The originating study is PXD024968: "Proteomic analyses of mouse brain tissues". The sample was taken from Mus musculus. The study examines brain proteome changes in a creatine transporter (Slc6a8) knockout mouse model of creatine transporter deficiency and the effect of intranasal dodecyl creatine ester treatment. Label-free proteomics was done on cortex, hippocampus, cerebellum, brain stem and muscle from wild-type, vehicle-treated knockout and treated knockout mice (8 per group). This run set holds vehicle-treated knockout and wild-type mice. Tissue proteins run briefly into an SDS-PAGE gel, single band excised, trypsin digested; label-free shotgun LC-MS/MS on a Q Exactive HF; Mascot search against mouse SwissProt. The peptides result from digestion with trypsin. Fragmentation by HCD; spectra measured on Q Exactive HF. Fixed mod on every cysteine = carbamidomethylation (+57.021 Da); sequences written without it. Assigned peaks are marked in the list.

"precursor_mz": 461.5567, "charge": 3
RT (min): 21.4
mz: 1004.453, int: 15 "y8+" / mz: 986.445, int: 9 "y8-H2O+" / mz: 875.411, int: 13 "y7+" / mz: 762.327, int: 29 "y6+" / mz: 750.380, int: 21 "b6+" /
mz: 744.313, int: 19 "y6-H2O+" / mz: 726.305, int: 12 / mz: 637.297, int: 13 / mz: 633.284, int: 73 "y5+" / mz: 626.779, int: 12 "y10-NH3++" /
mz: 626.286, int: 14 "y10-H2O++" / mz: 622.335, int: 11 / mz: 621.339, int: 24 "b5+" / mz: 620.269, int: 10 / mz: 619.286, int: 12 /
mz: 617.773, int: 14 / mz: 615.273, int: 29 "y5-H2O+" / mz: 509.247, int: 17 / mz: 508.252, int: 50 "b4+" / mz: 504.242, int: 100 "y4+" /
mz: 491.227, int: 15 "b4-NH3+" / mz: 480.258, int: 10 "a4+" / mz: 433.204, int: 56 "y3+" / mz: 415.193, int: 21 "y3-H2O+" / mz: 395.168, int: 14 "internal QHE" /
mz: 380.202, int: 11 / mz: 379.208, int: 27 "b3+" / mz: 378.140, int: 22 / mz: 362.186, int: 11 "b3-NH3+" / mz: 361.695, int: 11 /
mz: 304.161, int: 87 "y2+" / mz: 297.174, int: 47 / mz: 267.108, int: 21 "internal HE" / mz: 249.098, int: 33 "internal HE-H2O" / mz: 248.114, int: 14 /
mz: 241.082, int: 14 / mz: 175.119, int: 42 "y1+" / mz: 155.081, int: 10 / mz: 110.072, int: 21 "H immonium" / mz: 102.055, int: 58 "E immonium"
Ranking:
1. IQHELEEAEER (prob. 50%)
2. LQHELEEAEER (prob. 50%)
Leucine and isoleucine cannot be told apart here.
Observed mass: 1381.648 Da